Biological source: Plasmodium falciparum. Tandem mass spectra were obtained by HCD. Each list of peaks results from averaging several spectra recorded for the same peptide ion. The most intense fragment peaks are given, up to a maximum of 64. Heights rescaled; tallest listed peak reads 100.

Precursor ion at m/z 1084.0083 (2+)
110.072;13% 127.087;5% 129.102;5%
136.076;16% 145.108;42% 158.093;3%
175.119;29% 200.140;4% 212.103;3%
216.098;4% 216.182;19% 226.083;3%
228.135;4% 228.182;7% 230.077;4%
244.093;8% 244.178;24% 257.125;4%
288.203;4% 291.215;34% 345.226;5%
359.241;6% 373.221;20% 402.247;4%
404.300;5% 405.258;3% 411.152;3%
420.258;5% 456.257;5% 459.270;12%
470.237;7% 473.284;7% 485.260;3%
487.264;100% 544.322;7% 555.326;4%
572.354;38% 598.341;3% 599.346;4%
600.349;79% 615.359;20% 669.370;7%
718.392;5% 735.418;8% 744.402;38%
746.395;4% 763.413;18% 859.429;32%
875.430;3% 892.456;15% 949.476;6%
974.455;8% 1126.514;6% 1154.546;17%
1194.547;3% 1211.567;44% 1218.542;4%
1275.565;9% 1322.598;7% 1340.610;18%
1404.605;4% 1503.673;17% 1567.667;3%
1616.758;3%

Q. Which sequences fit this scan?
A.
1) (itraq4)-VENLYEGPM(ox)DDEAANAIR (99%)

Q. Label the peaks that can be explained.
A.
ion	m/z
b3	487.264
b4	600.349
y12-CH4SO	1211.567
whole tag	145.108
a4	572.354
y7	744.402
y8	859.429
y1	175.119
b1	244.178
y6	615.359
b2	373.221
a1	216.182
b5	763.413
y13-CH4SO	1340.610
y11-CH4SO	1154.546
y14-CH4SO	1503.673
imm(Y)	136.076
b6	892.456
a3	459.270
y12	1275.565
a5	735.418
y9	974.455
internal EN	244.093
y5	544.322
y4	473.284
b3-NH3	470.237
y3	359.241
b7	949.476
a2	345.226
y4-NH3	456.257
internal NL	228.135
y2	288.203
internal NL-CO	200.140
y13	1404.605
y11	1218.542
internal EN-CO	216.098
internal AAN	257.125
y1-NH3	158.093
internal EN-H2O	226.083
y15-CH4SO	1616.758
y14	1567.667
b6-NH3	875.430